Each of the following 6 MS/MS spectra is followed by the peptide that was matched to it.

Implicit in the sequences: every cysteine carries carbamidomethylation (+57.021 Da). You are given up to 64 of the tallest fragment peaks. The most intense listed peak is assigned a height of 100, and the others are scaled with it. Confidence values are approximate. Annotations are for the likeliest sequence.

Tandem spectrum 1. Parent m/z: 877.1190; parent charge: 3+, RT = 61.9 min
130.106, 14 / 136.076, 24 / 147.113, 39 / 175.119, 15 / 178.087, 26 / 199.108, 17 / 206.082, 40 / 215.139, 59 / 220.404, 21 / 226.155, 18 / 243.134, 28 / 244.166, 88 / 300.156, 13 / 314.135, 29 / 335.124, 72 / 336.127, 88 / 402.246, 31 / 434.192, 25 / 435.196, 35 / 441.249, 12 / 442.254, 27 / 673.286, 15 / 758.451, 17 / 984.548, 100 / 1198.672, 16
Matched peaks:
  175.119 y1
  402.246 y3
  758.451 y6
  984.548 y8
  1198.672 y10
  243.134 b2
  300.156 b3
  215.139 a2
  314.135 internal PTD
  673.286 internal PTDMLD
Candidate peptides:
- LEGSAPTDMLDSLTTIPELKDNLR, 0.90
Taxon: Equus caballus; Precursor neutral mass: 2628.335 Da; Order not fixed by the main ion series: L1-E2, S4-T14, T15-I16, P17-E18, L19-D21, N22-L23

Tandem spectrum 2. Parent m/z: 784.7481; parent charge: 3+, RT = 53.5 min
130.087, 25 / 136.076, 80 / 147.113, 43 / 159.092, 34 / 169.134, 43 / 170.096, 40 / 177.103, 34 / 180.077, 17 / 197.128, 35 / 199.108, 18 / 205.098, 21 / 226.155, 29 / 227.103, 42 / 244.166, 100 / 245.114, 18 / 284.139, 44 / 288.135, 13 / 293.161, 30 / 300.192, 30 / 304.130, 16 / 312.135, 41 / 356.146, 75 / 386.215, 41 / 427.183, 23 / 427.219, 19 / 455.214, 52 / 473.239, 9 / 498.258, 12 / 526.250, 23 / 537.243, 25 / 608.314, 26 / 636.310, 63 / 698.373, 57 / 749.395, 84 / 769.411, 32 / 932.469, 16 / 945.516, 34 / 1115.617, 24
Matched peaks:
  147.113 y1
  244.166 y2
  698.373 y6
  769.411 y7
  932.469 y8
  537.243 b5
  636.310 b6
  749.395 b7
  945.516 b9
  1115.617 b11
  130.087 y1-NH3
  226.155 y2-H2O
  608.314 a6
  169.134 internal PV-CO
  177.103 internal GF-CO
  197.128 internal PV
  199.108 internal PE-CO
  205.098 internal GF
  227.103 internal PE
  356.146 internal PEE
  427.183 internal APEE
  455.214 internal PEEV
  136.076 imm. Y
Candidate peptides:
- LNDGHVIPVLGFGTYAPEEVPK, 0.90
Precursor neutral mass: 2351.222 Da; Order not fixed by the main ion series: L1-H5, P8-V9, L10-G11, F12-T14, P17-V20

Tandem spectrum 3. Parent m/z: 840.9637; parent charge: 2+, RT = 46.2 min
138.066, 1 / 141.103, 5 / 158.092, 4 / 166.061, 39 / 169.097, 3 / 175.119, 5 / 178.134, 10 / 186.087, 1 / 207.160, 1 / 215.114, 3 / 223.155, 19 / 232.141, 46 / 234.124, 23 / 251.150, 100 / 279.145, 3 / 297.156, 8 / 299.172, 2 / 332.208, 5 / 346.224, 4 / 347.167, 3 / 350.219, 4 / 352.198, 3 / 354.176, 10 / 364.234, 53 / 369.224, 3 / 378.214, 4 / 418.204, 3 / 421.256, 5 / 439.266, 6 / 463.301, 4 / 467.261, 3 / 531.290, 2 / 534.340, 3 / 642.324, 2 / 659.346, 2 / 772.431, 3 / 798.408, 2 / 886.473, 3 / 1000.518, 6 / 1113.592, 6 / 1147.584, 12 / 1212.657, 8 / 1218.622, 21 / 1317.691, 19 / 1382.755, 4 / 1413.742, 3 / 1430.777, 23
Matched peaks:
  175.119 y1
  232.141 y2
  347.167 y3
  418.204 y4
  531.290 y5
  659.346 y6
  772.431 y7
  886.473 y8
  1000.518 y9
  1147.584 y10
  1218.622 y11
  1317.691 y12
  1430.777 y13
  251.150 b2
  364.234 b3
  463.301 b4
  534.340 b5
  158.092 y1-NH3
  215.114 y2-NH3
  642.324 y6-NH3
  1413.742 y13-NH3
  346.224 b3-H2O
  223.155 a2
  350.219 internal HLV
  421.256 internal HLVA
Candidate peptides:
- IHLVAFNNLQLADGR, 0.99
Taxon: Equus caballus; Precursor neutral mass: 1679.913 Da; Order not fixed by the main ion series: I1-H2

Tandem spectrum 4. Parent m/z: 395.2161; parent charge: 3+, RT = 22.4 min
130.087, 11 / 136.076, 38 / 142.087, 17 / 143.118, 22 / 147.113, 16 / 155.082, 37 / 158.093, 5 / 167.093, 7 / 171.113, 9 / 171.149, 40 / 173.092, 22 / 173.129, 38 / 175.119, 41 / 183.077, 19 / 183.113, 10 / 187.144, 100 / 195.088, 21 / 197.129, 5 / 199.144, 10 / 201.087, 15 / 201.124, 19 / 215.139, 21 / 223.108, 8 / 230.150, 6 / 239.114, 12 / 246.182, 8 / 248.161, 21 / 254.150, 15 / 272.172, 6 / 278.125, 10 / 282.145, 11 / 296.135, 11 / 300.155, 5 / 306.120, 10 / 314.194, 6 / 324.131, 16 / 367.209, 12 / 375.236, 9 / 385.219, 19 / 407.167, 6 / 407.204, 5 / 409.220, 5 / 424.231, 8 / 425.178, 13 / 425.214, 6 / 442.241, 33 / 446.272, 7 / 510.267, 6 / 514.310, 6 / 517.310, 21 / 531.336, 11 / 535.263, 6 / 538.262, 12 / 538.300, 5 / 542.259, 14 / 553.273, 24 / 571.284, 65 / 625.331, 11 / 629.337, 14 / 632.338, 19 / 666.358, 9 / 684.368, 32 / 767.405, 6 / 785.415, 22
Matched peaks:
  147.113 y1
  248.161 y2
  385.219 y3
  442.241 y4
  571.284 y5
  684.368 y6
  785.415 y7
  201.087 b2
  300.155 b3
  130.087 y1-NH3
  230.150 y2-H2O
  367.209 y3-H2O
  424.231 y4-H2O
  425.214 y4-NH3
  553.273 y5-H2O
  666.358 y6-H2O
  767.405 y7-H2O
  183.077 b2-H2O
  282.145 b3-H2O
  510.267 b10-H2O++
  173.092 a2
  278.125 internal GHT-H2O
  296.135 internal GHT
  306.120 internal EGH-H2O
  324.131 internal EGH
  425.178 internal EGHT
Candidate peptides:
- EAVVTLEGHTK, 0.99
Taxon: Equus caballus; Precursor neutral mass: 1182.626 Da; Order not fixed by the main ion series: E1-A2

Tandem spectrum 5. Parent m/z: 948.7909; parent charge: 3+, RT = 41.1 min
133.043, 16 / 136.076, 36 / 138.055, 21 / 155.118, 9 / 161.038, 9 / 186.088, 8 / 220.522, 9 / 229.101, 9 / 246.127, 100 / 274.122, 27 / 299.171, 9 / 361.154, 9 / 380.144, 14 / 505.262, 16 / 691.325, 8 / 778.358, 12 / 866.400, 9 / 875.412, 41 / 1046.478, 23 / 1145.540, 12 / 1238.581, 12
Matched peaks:
  505.262 y5
  691.325 y7
  778.358 y8
  875.412 y9
  1046.478 y11
  1145.540 y12
  274.122 b2
  361.154 b3
  1238.581 b11
  133.043 a1
  246.127 a2
  186.088 internal GQ
  299.171 internal VQA
  136.076 imm. Y
Candidate peptides:
- CISEVQADHVVLGQYVGNPSGEGEATK, 0.90
Taxon: Equus caballus; Precursor neutral mass: 2843.351 Da; Order not fixed by the main ion series: C1-I2, E4-V11, L12-Y15, G17-N18, G21-E22, G23-K27

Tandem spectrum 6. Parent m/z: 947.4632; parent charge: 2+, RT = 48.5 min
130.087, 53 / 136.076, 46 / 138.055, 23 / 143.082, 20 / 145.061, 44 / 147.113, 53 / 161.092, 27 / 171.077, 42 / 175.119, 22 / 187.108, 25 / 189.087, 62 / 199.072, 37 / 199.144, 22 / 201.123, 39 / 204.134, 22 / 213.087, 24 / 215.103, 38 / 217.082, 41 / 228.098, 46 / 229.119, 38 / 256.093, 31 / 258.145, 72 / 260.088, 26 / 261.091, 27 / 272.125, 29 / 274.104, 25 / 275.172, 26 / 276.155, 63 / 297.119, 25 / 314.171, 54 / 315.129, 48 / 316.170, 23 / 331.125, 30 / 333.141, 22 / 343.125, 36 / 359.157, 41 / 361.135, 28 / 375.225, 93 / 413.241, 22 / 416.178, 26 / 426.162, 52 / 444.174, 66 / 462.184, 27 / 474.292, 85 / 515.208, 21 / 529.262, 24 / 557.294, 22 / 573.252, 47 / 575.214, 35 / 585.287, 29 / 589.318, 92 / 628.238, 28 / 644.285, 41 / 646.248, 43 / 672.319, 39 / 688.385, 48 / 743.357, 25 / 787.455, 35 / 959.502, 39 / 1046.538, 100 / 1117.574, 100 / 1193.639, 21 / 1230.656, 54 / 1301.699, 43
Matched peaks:
  147.113 y1
  276.155 y2
  375.225 y3
  474.292 y4
  589.318 y5
  688.385 y6
  787.455 y7
  959.502 y9
  1046.538 y10
  1117.574 y11
  1230.656 y12
  1301.699 y13
  189.087 b2
  333.141 b4
  462.184 b5
  130.087 y1-NH3
  258.145 y2-H2O
  171.077 b2-H2O
  228.098 b3-H2O
  315.129 b4-H2O
  444.174 b5-H2O
  575.214 b6-H2O
  646.248 b7-H2O
  161.092 a2
  145.061 internal SG
  187.108 internal DV-CO
  199.072 internal SE-H2O
  199.144 internal VV
  201.123 internal VE-CO
  215.103 internal DV
  217.082 internal SE
  229.119 internal VE
  256.093 internal GSE-H2O
  260.088 internal SGD
  261.091 internal EM
  272.125 internal GDV
  274.104 internal GSE
  314.171 internal DVV
  316.170 internal MAL
  331.125 internal ASGD
  359.157 internal SGDV
  361.135 internal SGSE
  413.241 internal VVDV
Candidate peptides:
- TSGSEMALASGDVVDVVEK, 0.99
Taxon: Equus caballus; Precursor neutral mass: 1892.912 Da; Order not fixed by the main ion series: T1-S2, G3-S4, G11-D12

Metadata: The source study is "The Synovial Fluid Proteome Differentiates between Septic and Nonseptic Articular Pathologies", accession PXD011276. Sample from Equus caballus. Protease: trypsin. Instrument used: Q Exactive.